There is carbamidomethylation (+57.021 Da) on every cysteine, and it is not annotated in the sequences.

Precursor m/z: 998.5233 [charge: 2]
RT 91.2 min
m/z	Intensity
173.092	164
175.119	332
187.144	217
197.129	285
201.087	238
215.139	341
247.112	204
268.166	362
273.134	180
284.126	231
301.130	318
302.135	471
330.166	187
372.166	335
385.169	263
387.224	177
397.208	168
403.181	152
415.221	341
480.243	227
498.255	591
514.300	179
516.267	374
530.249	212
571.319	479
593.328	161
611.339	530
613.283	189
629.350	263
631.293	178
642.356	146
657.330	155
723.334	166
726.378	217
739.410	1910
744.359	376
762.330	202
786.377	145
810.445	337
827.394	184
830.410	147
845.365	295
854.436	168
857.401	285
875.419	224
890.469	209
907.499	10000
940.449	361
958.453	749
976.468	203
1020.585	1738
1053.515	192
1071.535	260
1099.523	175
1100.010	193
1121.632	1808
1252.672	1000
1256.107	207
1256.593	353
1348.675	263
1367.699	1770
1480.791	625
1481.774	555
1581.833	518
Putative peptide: LTAETLDMTLPAPAGPLER
Match confidence: almost certain
Mods: none | Molecular formula: C87H146N22O29S | Precursor mass error: -1.3 ppm | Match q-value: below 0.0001 | From protein: Phenylalanine--tRNA ligase alpha subunit (pheS, A0ABX6EF11) | Location: 87-105 | Observed mass: 1995.032 Da
Peak identities:
173.092  internal-TA
175.119  y1
187.144  a2
197.129  b2-H2O
201.087  internal-AE
215.139  b2
268.166  b3-H2O
284.126  internal-TAE-H2O
302.135  internal-TAE
330.166  internal-TLD
387.224  a4
397.208  b4-H2O
403.181  internal-TAET
415.221  b4
498.255  b5-H2O
514.300  y4
516.267  b5
571.319  y5
611.339  b6-H2O
629.350  b6
642.356  y6
739.410  y7
810.445  y8
857.401  b8-H2O
875.419  b8
890.469  y9-NH3
907.499  y9
958.453  b9-H2O
976.468  b9
1020.585  y10
1071.535  b10-H2O
1121.632  y11
1252.672  y12
1367.699  y13
1480.791  y14
1581.833  y15

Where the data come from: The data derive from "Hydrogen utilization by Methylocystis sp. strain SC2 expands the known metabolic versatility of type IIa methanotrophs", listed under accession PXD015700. Source species: Methylocystis hydrogenophila. Experimental condition: strain: SC2; material: cells. Digested with trypsin. Mass spectrometer: Q Exactive.